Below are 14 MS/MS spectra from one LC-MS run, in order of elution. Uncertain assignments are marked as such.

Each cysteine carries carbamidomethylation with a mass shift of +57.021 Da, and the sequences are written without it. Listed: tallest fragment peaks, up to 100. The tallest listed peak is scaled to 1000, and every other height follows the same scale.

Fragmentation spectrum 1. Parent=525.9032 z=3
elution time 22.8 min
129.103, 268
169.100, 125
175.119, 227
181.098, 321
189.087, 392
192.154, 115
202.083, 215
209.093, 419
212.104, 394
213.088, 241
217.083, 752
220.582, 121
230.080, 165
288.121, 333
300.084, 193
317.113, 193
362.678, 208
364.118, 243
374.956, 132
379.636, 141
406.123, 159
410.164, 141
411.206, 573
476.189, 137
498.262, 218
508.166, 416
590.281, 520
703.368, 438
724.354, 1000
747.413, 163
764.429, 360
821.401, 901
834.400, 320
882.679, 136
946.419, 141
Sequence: EPSNDPNPPETYSK as its M+1 isotope
ID confidence: low
Other candidates: none
Assignments:
m/z 129.103: y1-18
m/z 209.093: b2-18
m/z 362.678: y6^2
m/z 410.164: b4-18
m/z 411.206: y7^2
m/z 498.262: y4
m/z 724.354: y6
m/z 821.401: y7

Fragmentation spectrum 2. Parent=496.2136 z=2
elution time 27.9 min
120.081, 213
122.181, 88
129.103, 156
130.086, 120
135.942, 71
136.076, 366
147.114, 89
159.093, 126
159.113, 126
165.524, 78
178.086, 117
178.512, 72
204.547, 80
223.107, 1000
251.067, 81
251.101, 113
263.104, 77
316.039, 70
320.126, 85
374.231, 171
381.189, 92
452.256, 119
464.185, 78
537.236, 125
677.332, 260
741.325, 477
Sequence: SYGFDM(ox)QK
ID confidence: low
Other candidates: none
Assignments:
m/z 120.081: Imm-F
m/z 129.103: y1-18
m/z 130.086: y1-17
m/z 136.076: Imm-Y
m/z 147.114: y1
m/z 223.107: a2
m/z 251.101: b2
m/z 263.104: FD internal
m/z 320.126: GFD internal
m/z 537.236: y4
m/z 741.325: y6

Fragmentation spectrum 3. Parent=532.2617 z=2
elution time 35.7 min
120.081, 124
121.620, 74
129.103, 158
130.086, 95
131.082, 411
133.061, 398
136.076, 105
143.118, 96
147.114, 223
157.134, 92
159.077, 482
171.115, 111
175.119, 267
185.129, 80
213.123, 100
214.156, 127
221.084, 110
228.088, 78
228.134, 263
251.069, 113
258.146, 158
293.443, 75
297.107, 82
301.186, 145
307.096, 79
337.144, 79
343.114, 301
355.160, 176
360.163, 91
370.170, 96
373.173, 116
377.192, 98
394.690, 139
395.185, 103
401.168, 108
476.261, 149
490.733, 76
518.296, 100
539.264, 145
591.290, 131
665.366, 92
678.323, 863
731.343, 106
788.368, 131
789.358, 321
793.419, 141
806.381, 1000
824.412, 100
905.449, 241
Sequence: SAVQSDVW(ox)R
ID confidence: fairly high
Other candidates: none
Error: -0.5 ppm; Cleavages seen: 7 of 8; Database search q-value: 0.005
Assignments:
m/z 131.082: a2
m/z 143.118: AV-28 internal
m/z 159.077: b2
m/z 171.115: AV internal
m/z 175.119: y1
m/z 228.134: VQ internal
m/z 258.146: b3
m/z 360.163: y2-17
m/z 377.192: y2
m/z 394.690: y6-18^2
m/z 395.185: y6-17^2
m/z 476.261: y3
m/z 591.290: y4
m/z 678.323: y5
m/z 788.368: y6-18
m/z 789.358: y6-17
m/z 806.381: y6
m/z 905.449: y7

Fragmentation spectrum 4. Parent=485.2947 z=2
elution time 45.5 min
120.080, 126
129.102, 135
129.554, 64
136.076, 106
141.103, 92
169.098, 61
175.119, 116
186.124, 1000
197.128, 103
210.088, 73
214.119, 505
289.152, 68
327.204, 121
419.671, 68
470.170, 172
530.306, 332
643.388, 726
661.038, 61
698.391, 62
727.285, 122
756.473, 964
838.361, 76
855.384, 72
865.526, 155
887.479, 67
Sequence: NVIIQLNR
ID confidence: high
Other candidates: none
Error: -1.9 ppm; Cleavages seen: 4 of 7; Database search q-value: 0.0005
Assignments:
m/z 175.119: y1
m/z 186.124: a2
m/z 214.119: b2
m/z 327.204: b3
m/z 530.306: y4
m/z 643.388: y5
m/z 756.473: y6

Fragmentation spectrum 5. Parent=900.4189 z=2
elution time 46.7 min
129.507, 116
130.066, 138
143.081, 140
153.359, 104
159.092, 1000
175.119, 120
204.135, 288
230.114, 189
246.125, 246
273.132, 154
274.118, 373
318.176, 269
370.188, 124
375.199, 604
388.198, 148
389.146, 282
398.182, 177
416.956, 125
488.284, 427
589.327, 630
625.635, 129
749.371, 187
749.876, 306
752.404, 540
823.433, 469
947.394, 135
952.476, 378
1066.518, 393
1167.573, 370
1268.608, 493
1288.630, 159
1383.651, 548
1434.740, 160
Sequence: AASWDTTNEAYTLGNGK as its M+1 isotope
ID confidence: high
Other candidates: none
Cleavages seen: 14 of 16; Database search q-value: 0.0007
Assignments:
m/z 143.081: b2
m/z 159.092: Imm-W
m/z 204.135: y2
m/z 230.114: b3
m/z 246.125: SW-28 internal
m/z 274.118: SW internal
m/z 318.176: y3
m/z 375.199: y4
m/z 389.146: SWD internal
m/z 398.182: b4-18
m/z 488.284: y5
m/z 589.327: y6
m/z 752.404: y7
m/z 823.433: y8
m/z 952.476: y9
m/z 1066.518: y10
m/z 1167.573: y11
m/z 1268.608: y12
m/z 1383.651: y13

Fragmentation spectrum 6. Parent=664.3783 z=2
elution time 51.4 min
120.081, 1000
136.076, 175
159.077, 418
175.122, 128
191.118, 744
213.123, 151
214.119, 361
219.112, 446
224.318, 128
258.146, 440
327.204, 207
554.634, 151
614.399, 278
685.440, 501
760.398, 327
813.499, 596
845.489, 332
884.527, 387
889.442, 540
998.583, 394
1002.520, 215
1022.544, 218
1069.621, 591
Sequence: TGVANAQAALALAR as its M+1 isotope
ID confidence: high
Other candidates: none
Cleavages seen: 8 of 13; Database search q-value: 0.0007
Assignments:
m/z 159.077: b2
m/z 175.122: y1
m/z 258.146: b3
m/z 327.204: AALA internal
m/z 614.399: y6
m/z 685.440: y7
m/z 813.499: y8
m/z 884.527: y9
m/z 998.583: y10
m/z 1069.621: y11

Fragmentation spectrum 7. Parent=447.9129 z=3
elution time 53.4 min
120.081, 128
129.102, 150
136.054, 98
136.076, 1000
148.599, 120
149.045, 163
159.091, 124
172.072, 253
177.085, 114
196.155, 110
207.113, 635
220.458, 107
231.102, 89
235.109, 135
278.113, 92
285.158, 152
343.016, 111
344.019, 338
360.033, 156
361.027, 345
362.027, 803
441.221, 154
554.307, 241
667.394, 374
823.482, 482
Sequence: AYNGIGVILEHR
ID confidence: fairly high
Other candidates: none
Error: -2.4 ppm; Cleavages seen: 5 of 11; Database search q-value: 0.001
Assignments:
m/z 136.076: Imm-Y
m/z 172.072: NG internal
m/z 207.113: a2
m/z 235.109: b2
m/z 278.113: YN internal
m/z 285.158: NGI internal
m/z 441.221: y3
m/z 554.307: y4
m/z 667.394: y5
m/z 823.482: y7

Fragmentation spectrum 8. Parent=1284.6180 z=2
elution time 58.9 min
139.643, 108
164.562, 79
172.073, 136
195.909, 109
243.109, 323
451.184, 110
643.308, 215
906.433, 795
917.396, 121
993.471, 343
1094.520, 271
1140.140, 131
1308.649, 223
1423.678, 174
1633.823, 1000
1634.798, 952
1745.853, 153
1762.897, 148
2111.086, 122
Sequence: GNAITGEYQPIDTLTSPGCSTSGIK as its M+1 isotope
ID confidence: fairly high
Other candidates: none
Cleavages seen: 9 of 24; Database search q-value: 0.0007
Assignments:
m/z 172.073: b2
m/z 243.109: b3
m/z 451.184: TGEY internal
m/z 643.308: b7
m/z 906.433: y9
m/z 917.396: b9-17
m/z 993.471: y10
m/z 1094.520: y11
m/z 1308.649: y13
m/z 1423.678: y14
m/z 1633.823: y16

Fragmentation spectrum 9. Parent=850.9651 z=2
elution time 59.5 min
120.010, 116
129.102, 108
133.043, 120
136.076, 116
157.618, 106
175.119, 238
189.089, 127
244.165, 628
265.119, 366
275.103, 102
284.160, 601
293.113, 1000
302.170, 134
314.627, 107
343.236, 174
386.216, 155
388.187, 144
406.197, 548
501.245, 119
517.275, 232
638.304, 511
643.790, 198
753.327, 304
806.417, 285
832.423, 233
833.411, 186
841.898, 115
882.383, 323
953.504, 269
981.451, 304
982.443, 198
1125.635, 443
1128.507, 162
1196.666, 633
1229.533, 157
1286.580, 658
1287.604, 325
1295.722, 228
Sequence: EYLVAN(deam)GVQAQALVPK
ID confidence: medium
Other candidates: none
Assignments:
m/z 129.102: y1-18
m/z 136.076: Imm-Y
m/z 244.165: y2
m/z 265.119: a2
m/z 275.103: b2-18
m/z 293.113: b2
m/z 343.236: y3
m/z 388.187: b3-18
m/z 406.197: b3
m/z 1125.635: y11
m/z 1196.666: y12
m/z 1295.722: y13

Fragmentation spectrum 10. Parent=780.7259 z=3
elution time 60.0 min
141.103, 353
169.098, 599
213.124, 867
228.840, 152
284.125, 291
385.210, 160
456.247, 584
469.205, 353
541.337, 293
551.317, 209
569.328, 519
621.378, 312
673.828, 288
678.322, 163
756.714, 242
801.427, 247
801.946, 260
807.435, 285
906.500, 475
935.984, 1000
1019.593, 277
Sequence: APADNPGDATTATHLVADAYLVR as its M+1 isotope
ID confidence: fairly high
Other candidates: none
Cleavages seen: 8 of 22; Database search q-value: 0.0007
Assignments:
m/z 141.103: a2
m/z 169.098: b2
m/z 284.125: PAD internal
m/z 469.205: b5
m/z 621.378: y5
m/z 756.714: y22^3
m/z 801.427: y15^2
m/z 807.435: y7
m/z 906.500: y8
m/z 935.984: y18^2
m/z 1019.593: y9

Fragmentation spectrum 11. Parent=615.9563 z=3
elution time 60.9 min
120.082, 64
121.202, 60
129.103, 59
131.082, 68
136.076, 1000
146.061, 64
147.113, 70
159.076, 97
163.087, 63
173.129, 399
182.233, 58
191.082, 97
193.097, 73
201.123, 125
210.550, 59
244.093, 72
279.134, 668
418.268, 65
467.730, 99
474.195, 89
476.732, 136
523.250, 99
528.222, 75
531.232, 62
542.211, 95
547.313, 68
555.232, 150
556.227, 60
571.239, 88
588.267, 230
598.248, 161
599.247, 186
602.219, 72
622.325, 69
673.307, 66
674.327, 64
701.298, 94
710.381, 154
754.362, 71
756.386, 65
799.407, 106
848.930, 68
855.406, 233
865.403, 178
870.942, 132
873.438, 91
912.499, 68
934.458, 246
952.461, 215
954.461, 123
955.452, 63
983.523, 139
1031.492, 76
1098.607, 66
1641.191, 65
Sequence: GEYDHVISAYYEGLTK as its M+1 isotope
ID confidence: fairly high
Other candidates: none
Cleavages seen: 8 of 15; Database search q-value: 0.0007
Assignments:
m/z 129.103: y1-18
m/z 136.076: Imm-Y
m/z 147.113: y1
m/z 159.076: a2
m/z 201.123: y4-17^2
m/z 418.268: y4
m/z 547.313: y5
m/z 602.219: b5
m/z 622.325: y11^2
m/z 701.298: b6
m/z 710.381: y6
m/z 873.438: y7
m/z 1031.492: y9

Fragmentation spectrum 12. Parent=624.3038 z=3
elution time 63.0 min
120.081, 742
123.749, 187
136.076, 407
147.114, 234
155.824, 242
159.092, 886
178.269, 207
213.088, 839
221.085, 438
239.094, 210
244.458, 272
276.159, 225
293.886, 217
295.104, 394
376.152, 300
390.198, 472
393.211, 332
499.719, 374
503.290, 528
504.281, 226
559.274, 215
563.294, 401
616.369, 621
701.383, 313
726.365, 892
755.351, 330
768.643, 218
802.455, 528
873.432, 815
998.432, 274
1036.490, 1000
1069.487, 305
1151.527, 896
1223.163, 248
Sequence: FGLHN(deam)GGAQDAWLLNEK
ID confidence: high
Other candidates: none
Error: -6.1 ppm; Cleavages seen: 8 of 16
Assignments:
m/z 120.081: Imm-F
m/z 147.114: y1
m/z 159.092: Imm-W
m/z 276.159: y2
m/z 390.198: y3
m/z 393.211: y6-17^2
m/z 499.719: b10^2
m/z 503.290: y4
m/z 616.369: y5
m/z 755.351: b8
m/z 802.455: y6
m/z 998.432: b10
m/z 1069.487: b11

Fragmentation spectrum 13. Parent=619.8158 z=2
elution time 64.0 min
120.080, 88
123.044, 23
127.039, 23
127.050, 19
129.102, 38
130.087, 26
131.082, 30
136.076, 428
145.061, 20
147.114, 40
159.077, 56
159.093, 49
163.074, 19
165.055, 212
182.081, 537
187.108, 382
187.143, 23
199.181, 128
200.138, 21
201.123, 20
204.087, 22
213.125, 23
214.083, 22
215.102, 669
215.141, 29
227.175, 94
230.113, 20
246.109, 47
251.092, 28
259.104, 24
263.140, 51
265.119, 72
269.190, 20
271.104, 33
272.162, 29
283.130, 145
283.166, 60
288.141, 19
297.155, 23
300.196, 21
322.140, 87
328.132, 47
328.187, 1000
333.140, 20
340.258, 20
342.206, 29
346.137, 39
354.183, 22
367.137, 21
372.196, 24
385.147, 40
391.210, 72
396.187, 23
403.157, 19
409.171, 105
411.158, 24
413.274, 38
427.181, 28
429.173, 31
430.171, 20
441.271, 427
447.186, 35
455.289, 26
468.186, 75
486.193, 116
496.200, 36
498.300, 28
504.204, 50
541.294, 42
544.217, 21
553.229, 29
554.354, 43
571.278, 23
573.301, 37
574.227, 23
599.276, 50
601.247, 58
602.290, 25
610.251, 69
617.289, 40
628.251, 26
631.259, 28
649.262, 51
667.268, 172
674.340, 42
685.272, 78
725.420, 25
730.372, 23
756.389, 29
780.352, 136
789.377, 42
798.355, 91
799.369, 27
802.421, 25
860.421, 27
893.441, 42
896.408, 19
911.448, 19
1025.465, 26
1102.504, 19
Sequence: DVIILGGGSSGTY
ID confidence: high
Other candidates: none
Error: -1.6 ppm; Cleavages seen: 9 of 12; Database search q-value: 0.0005
Assignments:
m/z 127.050: GS-18 internal
m/z 131.082: GT-28 internal
m/z 136.076: Imm-Y
m/z 145.061: GS internal
m/z 159.077: GT internal
m/z 182.081: y1
m/z 187.108: a2
m/z 199.181: II-28 internal
m/z 215.102: b2
m/z 227.175: II internal
m/z 246.109: SGT internal
m/z 259.104: GGGS internal
m/z 265.119: y2-18
m/z 283.130: y2
m/z 300.196: a3
m/z 322.140: y3-18
m/z 328.187: b3
m/z 333.140: SSGT internal
m/z 340.258: IIL internal
m/z 409.171: y4-18
m/z 413.274: a4
m/z 427.181: y4
m/z 441.271: b4
m/z 496.200: y5-18
m/z 553.229: y6-18
m/z 554.354: b5
m/z 610.251: y7-18
m/z 628.251: y7
m/z 667.268: y8-18
m/z 685.272: y8
m/z 725.420: b8
m/z 780.352: y9-18
m/z 798.355: y9
m/z 893.441: y10-18
m/z 911.448: y10

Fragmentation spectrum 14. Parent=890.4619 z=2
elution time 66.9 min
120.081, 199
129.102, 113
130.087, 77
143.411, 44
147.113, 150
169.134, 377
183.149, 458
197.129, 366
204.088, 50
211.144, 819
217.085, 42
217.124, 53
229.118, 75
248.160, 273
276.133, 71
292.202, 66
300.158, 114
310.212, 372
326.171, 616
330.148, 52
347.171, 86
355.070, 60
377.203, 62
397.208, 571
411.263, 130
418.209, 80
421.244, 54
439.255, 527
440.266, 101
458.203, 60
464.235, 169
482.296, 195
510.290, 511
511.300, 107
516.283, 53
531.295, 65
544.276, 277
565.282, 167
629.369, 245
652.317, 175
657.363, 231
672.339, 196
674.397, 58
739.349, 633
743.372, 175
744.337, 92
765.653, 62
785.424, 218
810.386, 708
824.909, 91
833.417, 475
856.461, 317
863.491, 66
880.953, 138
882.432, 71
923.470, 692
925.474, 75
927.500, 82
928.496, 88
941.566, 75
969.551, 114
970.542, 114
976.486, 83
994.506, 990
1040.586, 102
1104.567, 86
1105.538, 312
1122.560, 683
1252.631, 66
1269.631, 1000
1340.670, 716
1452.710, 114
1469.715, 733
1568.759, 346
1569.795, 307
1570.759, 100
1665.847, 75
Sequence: LPVEAFQALASSTSETK as its M+1 isotope
ID confidence: high
Other candidates: none
Cleavages seen: 16 of 16; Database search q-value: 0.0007
Assignments:
m/z 120.081: Imm-F
m/z 129.102: y1-18
m/z 130.087: y1-17
m/z 147.113: y1
m/z 169.134: PV-28 internal
m/z 183.149: a2
m/z 197.129: PV internal
m/z 211.144: b2
m/z 229.118: VE internal
m/z 248.160: y2
m/z 276.133: FQ internal
m/z 292.202: b3-18
m/z 300.158: VEA internal
m/z 310.212: b3
m/z 326.171: PVE internal
m/z 347.171: AFQ internal
m/z 377.203: y3
m/z 397.208: PVEA internal
m/z 411.263: a4
m/z 418.209: AFQA internal
m/z 421.244: b4-18
m/z 439.255: b4
m/z 464.235: y4
m/z 482.296: a5
m/z 510.290: b5
m/z 544.276: PVEAF internal
m/z 565.282: y5
m/z 629.369: a6
m/z 652.317: y6
m/z 657.363: b6
m/z 672.339: PVEAFQ internal
m/z 739.349: y7
m/z 785.424: b7
m/z 810.386: y8
m/z 824.909: y16-17^2
m/z 833.417: y16^2
m/z 856.461: b8
m/z 880.953: precursor-18^2
m/z 923.470: y9
m/z 969.551: b9
m/z 976.486: y10-18
m/z 994.506: y10
m/z 1040.586: b10
m/z 1104.567: y11-18
m/z 1105.538: y11-17
m/z 1122.560: y11
m/z 1269.631: y12
m/z 1340.670: y13
m/z 1469.715: y14
m/z 1665.847: y16

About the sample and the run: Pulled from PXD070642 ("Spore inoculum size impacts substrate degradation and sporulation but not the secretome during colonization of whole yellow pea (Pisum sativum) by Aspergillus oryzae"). Species in the dataset: Lathyrus oleraceus and Aspergillus oryzae RIB40. The sample: material: aqueous extract of colonized pea; time: 7 days; medium: whole yellow pea (solid-state fermentation). The sample was digested using trypsin. Mass spectrometer used: Orbitrap Exploris 480.